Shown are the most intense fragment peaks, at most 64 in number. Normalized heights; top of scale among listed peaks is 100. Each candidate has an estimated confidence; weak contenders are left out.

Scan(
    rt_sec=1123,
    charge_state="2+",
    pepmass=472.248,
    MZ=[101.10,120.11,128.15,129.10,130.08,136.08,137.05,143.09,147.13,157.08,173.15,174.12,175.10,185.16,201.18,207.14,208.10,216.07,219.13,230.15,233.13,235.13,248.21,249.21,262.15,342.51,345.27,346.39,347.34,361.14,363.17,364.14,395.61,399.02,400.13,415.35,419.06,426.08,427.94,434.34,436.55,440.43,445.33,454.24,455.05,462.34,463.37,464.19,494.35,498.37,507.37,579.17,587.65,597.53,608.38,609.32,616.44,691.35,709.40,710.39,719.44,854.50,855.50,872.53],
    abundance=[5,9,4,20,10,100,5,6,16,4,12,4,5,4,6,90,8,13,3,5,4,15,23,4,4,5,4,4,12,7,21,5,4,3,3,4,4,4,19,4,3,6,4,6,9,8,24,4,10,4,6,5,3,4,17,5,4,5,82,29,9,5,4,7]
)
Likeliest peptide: AYTNFVTK (secure)
Modified residues: none
Intensity explained: 66%
Bond coverage: 7 of 7
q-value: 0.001
Precursor neutral mass: 942.481 Da
Order not fixed by the main ion series: none
Peak identities: 136.08 = immonium Y | 207.14 = a2 | 709.40 = y6 | 710.39 = y6 iso1 | 463.37 = parent-H2O++ | 248.21 = y2 | 129.10 = y1-H2O | 427.94 = y7-H2O++ | 608.38 = y5 | 147.13 = y1 | 235.13 = b2 | 347.34 = y3 | 494.35 = y4 | 120.11 = immonium F | 872.53 = y7 | 854.50 = y7-H2O | 609.32 = y5 iso1 | 230.15 = y2-H2O | 691.35 = y6-H2O

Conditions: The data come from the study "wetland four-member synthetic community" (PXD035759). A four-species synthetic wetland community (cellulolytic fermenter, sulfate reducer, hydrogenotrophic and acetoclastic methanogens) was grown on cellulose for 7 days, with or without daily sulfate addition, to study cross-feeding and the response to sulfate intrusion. The sample: organism: Ruminiclostridium cellulolyticum + Desulfovibrio vulgaris + Methanospirillum hungatei + Methanosaeta concilii; strain: H10 + Hildenborough + JF-1 + GP6; material: cells (quad-culture cell pellet); medium: modified VM medium with 10 g/L cellulose. Peptides were produced with trypsin as the protease. Spectra from LTQ Orbitrap Elite, fragmentation method HCD. Expect fragment mass errors of up to 0.5 m/z.